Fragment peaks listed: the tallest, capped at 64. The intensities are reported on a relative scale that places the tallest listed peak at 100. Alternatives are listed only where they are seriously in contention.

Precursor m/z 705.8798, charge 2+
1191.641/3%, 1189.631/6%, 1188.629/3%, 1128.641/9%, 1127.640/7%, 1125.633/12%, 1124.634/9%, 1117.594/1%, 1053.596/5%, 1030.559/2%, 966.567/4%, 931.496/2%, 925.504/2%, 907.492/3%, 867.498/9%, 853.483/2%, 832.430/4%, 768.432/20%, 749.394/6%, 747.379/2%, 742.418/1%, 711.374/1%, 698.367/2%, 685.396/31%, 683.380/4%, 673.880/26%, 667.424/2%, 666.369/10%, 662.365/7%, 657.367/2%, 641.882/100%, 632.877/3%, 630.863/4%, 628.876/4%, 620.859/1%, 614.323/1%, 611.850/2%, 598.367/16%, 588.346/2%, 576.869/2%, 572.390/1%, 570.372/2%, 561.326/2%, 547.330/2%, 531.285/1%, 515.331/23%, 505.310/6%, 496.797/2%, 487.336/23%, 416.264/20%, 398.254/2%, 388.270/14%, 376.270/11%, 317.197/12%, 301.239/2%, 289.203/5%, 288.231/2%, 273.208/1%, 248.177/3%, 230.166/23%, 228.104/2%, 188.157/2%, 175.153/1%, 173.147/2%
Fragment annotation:
- 685.396: y4-CH4SO+
- 673.880: precursor-CH4SO++
- 515.331: b3+
- 230.166: whole tag
- 487.336: a3+
- 416.264: b2+
- 598.367: b4-CH4SO+
- 388.270: a2+
- 317.197: b1+
- 376.270: y1+
- 662.365: b4+
- 505.310: y2+
- 749.394: y4+
- 289.203: a1+
- 832.430: y5-CH4SO+
- 931.496: y6-CH4SO+
- 588.346: y3-CH4SO+
- 398.254: b2-H2O+
- 1030.559: y7-CH4SO+
Match: [+229.1629]-SVVM[+15.9949]PM[+15.9949]EK[+229.1629]
How sure: 0.99
Calculated monoisotopic mass: 1409.7664 Da
Share of listed intensity explained: 48%
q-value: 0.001
Organism: Mus musculus

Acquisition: The sample was taken from Mus musculus. The sample: run type: fraction series; material: striatum; mixed conditions: vehicle + L-dopa and sitagliptin + L-dopa; fraction: fraction 01. Protease used: trypsin. Fragmentation: HCD; instrument: Orbitrap Exploris 240.